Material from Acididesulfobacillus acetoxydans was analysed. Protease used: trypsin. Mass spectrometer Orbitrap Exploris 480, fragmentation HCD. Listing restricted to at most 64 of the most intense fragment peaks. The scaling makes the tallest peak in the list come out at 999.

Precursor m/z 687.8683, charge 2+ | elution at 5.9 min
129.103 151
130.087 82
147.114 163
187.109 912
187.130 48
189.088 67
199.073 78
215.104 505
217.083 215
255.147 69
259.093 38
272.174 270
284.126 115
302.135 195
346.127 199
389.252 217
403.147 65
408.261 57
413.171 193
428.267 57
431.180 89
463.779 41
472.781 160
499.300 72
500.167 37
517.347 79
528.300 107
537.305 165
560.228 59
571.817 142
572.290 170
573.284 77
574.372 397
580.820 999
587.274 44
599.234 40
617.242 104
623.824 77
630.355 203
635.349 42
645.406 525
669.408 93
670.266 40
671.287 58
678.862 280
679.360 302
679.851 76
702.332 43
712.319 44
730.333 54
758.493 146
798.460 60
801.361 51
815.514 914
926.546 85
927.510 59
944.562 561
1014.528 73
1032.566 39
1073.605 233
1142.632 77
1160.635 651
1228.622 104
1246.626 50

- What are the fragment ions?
  y1-H2O: 129.103
y1-NH3: 130.087
y1: 147.114
a2: 187.109
int. SE-CO: 189.088
int. SE-H2O: 199.073
b2: 215.104
int. SE: 217.083
int. EE: 259.093
b3-H2O: 284.126
b3: 302.135
int. SEE: 346.127
y4: 389.252
int. SEEG: 403.147
y9^2+: 408.261
b4-H2O: 413.171
b4: 431.180
y10-H2O^2+: 463.779
y10^2+: 472.781
y5: 517.347
y11-H2O^2+: 528.300
y11^2+: 537.305
b5: 560.228
y12-H2O^2+: 571.817
y6: 574.372
y12^2+: 580.820
b6-H2O: 599.234
b6: 617.242
y13^2+: 630.355
y7: 645.406
parent-H2O^2+: 678.862
parent-NH3^2+: 679.360
a7: 702.332
b7-H2O: 712.319
b7: 730.333
y8: 758.493
b8: 801.361
y9: 815.514
y10-H2O: 926.546
y10: 944.562
y11: 1073.605
y12-H2O: 1142.632
y12: 1160.635
b13: 1228.622

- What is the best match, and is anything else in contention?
  #1 DVSEEGLAGKGGKK	very strong, 99%

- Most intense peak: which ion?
  For m/z 580.820, the assignment is y12^2+: the last 12 residues (SEEGLAGKGGKK), charge 2+.